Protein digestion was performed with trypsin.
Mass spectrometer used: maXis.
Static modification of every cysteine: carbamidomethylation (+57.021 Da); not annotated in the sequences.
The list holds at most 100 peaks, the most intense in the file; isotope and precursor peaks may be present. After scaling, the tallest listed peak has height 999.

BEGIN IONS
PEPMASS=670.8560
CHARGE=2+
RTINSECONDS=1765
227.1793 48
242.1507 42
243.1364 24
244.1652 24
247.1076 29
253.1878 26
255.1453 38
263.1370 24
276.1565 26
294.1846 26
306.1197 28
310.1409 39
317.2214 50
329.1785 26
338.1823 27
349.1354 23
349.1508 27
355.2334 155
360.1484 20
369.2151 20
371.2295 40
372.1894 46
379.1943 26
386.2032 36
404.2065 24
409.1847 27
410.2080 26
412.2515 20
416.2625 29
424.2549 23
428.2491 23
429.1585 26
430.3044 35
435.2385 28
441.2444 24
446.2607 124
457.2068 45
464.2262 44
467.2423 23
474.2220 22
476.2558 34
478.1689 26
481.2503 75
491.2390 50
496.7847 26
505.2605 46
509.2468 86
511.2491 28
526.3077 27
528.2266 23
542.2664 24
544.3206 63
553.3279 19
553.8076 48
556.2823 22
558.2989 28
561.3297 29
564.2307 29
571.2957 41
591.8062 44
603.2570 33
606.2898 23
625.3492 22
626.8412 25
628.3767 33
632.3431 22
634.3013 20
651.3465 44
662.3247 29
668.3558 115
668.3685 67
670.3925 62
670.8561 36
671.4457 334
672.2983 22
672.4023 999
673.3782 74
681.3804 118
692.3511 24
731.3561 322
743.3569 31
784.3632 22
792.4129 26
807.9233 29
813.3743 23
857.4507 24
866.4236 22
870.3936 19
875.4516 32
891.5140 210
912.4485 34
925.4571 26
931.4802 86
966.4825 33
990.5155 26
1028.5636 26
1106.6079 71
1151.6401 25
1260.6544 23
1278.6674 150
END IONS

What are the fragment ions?
349.1508 b4, 416.2625 y3, 446.2607 y7++, 496.7847 y8++, 526.3077 y4-H2O, 544.3206 y4, 553.8076 y10++, 670.8561 precursor++, 681.3804 y5, 891.5140 y7, 925.4571 b9, 1106.6079 y10

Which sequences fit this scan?
AYGGTPIHQQLR
Posterior probability: 99%

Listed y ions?
y3, y4, y5, y7, y8 and y10.